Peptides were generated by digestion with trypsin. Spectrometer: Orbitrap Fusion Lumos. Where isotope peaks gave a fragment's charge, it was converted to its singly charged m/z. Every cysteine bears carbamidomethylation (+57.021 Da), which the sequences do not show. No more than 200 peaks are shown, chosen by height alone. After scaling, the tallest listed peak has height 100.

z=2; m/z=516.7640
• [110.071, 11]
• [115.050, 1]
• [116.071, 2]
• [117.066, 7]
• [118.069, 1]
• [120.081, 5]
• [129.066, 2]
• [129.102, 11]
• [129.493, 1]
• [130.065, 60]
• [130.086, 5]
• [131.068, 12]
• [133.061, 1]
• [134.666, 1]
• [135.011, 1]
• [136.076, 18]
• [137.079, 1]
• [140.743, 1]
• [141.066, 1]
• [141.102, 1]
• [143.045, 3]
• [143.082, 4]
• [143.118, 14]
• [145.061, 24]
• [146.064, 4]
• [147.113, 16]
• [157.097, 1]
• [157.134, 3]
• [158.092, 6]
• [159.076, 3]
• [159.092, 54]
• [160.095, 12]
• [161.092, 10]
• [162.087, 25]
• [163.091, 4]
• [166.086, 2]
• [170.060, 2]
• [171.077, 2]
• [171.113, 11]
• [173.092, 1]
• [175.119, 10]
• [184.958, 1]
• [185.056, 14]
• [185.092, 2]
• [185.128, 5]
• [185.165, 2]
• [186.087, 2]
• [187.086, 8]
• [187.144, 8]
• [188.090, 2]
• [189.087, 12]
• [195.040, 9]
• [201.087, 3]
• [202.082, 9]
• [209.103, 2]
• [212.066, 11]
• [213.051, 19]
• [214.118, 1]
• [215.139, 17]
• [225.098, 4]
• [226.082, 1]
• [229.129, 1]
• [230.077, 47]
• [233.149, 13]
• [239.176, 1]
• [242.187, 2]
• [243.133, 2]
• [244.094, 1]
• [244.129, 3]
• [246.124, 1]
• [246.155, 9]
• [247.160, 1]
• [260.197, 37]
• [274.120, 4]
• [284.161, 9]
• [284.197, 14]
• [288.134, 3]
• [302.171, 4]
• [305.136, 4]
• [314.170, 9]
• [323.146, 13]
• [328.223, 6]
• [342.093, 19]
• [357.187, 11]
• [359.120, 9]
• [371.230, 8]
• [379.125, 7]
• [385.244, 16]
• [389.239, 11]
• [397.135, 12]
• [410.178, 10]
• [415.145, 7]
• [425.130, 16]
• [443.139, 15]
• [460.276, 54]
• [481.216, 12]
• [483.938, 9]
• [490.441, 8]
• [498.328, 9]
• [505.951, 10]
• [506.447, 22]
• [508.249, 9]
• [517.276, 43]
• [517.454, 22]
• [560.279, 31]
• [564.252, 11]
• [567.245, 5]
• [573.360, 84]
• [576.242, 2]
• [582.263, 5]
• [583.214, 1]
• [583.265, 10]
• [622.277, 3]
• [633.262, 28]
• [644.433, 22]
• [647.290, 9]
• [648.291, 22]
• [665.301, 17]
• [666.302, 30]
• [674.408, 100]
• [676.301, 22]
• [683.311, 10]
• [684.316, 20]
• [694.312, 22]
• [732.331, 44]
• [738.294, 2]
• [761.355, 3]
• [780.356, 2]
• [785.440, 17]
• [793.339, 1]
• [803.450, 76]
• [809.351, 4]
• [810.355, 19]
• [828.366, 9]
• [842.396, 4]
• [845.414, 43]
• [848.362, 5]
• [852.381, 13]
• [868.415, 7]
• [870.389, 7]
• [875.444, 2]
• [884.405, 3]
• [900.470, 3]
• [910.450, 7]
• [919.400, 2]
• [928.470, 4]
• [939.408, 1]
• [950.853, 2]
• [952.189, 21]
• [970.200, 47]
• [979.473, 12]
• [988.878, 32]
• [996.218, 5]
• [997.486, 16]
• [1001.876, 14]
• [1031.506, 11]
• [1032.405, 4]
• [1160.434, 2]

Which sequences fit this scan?
DNETLAELK
P(correct): 0.99

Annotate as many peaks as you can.
129.102 = y1-H2O, 130.086 = y1-NH3, 147.113 = y1, 202.082 = a2, 212.066 = b2-H2O, 213.051 = b2-NH3, 230.077 = b2, 242.187 = y2-H2O, 260.197 = y2, 314.170 = LAE internal, 342.093 = b3-NH3, 359.120 = b3, 371.230 = y3-H2O, 389.239 = y3, 443.139 = b4-NH3, 460.276 = y4, 508.249 = precursor-NH3^2, 573.360 = y5, 674.408 = y6, 785.440 = y7-H2O, 803.450 = y7, 900.470 = y8-NH3

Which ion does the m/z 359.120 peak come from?
That peak, m/z 359.120, is b3: the first 3 residues (DNE), charge 1+.